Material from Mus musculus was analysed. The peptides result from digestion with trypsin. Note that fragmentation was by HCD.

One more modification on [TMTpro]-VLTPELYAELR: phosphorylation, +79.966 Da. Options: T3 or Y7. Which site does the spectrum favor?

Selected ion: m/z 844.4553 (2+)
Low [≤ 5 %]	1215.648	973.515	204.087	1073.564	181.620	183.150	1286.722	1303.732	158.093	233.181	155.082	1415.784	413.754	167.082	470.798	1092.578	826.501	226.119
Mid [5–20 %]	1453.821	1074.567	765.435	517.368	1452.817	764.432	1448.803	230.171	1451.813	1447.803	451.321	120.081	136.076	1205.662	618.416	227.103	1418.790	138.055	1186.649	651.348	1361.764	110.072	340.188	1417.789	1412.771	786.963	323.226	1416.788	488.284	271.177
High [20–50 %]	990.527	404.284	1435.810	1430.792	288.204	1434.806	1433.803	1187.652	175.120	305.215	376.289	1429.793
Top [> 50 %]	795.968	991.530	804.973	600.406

On the basis of y5 at 651.348, y6 at 764.432 and y8 at 990.527, the site that fits is T3, not Y7. Site assignment: T3 ([TMTpro]-VLT[Phospho]PELYAELR).

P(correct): 99%
Peak labels: b3-H3PO4 = 600.406; y8 = 990.527; b1 = 404.284; y2 = 288.204; y1 = 175.120; tag ion = 305.215; a1 = 376.289; b2 = 517.368; y6 = 764.432; imm. Y = 136.076; y10-H3PO4 = 1186.649; y5 = 651.348; int PEL = 340.188; y4 = 488.284; y2-NH3 = 271.177; y9-H3PO4 = 1073.564; y1-NH3 = 158.093; b5-H3PO4 = 826.501